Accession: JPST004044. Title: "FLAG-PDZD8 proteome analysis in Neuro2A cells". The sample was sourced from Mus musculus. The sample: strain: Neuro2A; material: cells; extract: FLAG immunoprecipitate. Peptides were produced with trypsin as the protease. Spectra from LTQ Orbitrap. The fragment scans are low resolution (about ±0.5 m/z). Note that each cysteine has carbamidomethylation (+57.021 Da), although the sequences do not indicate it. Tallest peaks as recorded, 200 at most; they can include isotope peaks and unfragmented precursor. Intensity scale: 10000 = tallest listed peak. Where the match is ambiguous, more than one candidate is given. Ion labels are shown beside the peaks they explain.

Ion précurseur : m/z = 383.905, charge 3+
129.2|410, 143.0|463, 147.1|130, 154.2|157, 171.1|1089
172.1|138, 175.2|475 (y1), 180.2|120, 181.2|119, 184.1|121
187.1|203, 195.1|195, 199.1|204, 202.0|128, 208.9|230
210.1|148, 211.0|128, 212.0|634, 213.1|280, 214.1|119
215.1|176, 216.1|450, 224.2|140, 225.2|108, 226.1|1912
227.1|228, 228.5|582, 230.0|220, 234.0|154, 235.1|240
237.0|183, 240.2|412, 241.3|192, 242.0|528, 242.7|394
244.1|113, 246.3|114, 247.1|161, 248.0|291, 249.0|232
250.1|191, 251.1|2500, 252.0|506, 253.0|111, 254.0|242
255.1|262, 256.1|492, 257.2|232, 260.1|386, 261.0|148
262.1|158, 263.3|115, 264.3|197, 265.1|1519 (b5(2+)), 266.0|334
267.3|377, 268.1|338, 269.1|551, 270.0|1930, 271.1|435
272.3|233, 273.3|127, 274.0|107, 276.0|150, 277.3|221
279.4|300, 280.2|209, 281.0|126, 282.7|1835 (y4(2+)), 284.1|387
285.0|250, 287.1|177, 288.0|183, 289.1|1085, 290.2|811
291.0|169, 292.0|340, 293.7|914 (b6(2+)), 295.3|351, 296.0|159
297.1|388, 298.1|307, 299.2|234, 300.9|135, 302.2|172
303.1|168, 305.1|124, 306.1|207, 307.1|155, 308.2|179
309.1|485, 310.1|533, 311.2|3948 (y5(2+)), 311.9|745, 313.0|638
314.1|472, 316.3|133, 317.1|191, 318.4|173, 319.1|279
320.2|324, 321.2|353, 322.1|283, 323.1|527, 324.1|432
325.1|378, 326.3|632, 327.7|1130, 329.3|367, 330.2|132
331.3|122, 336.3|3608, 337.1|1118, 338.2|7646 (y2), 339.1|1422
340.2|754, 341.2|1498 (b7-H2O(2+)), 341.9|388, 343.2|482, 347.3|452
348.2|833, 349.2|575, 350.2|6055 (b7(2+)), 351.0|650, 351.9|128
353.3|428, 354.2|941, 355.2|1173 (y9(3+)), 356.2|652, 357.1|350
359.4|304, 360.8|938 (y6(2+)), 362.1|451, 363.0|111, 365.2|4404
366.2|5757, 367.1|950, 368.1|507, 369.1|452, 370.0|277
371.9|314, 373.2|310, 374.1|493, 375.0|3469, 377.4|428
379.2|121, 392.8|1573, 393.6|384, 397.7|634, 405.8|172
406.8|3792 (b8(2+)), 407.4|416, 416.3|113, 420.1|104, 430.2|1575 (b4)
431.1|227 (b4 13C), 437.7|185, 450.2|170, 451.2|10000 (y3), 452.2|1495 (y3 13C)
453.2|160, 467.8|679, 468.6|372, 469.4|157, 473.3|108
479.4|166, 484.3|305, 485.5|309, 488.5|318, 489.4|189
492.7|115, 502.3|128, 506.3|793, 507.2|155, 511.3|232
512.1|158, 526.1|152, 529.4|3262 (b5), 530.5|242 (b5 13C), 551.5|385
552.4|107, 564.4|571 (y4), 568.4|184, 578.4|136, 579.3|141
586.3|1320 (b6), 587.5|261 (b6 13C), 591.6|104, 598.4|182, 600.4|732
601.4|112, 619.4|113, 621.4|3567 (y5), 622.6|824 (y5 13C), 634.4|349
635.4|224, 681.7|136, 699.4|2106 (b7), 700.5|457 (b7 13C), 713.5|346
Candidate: SKTIVGLLYR
Est. probability: 99%
PTMs: none
Formula: C53H92N14O14
Precursor neutral mass: 1148.693 Da
Stretches of unproven order: K2-I4